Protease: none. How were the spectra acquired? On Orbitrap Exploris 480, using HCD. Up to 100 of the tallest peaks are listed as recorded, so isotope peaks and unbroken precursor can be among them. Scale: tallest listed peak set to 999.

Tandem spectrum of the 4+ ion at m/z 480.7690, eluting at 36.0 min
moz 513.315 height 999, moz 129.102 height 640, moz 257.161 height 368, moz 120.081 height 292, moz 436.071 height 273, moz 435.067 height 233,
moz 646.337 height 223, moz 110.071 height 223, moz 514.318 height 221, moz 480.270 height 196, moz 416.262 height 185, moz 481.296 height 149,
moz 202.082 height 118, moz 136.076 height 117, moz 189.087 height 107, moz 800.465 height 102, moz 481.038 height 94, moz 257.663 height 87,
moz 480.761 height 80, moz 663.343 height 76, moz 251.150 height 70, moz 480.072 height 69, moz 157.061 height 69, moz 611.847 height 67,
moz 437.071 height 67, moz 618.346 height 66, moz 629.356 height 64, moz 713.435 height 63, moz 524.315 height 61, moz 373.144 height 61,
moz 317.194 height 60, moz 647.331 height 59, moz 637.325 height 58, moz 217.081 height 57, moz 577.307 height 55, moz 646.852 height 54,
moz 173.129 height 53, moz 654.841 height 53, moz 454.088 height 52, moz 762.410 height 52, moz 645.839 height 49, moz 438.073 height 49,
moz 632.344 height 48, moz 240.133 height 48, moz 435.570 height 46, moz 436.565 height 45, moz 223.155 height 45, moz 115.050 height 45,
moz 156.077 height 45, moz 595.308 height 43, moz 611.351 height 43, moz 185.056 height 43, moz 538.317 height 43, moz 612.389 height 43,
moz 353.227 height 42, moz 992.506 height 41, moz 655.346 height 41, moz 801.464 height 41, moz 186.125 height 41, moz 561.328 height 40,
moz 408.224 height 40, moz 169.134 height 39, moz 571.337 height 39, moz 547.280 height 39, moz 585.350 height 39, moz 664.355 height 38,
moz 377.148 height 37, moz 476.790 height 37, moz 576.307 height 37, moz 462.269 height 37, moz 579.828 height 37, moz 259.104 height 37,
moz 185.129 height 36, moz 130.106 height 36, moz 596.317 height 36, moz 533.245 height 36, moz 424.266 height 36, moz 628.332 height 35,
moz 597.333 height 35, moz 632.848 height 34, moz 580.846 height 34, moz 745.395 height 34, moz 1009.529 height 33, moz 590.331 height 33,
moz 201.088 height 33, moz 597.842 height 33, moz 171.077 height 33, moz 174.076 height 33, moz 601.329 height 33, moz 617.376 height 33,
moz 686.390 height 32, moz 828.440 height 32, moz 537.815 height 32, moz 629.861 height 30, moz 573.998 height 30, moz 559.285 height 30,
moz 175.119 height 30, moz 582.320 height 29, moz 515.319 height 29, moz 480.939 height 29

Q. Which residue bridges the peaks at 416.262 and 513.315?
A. The separation is 97.053, consistent with proline (P) at residue mass 97.053.

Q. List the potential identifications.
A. SNGYKIVTEKSTVPVRAA (near certain, 99%)

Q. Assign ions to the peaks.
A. 317.194: y3+, 416.262: y4+, 513.315: y5+, 257.161: y5++, 612.389: y6+, 713.435: y7+, 800.465: y8+, 579.828: y11++, 629.356: y12++, 202.082: b2+, 259.104: b3+, 663.343: b6+, 762.410: b7+, 992.506: b9+, 654.841: b12++, 185.056: b2-NH3+, 745.395: b7-NH3+, 595.308: b11-H2O++, 645.839: b12-H2O++, 646.337: b12-NH3++, 353.227: int PVR, 424.266: int PVRA, 462.269: int GYKI, 136.076: imm Y, 257.663: y5++ isotope, 514.318: y5+ isotope, 515.319: y5+ 2nd isotope, 629.861: y12++ isotope, 655.346: b12++ isotope, 801.464: y8+ isotope

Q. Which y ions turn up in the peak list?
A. y3, y4, y5, y6, y7, y8, y11 and y12.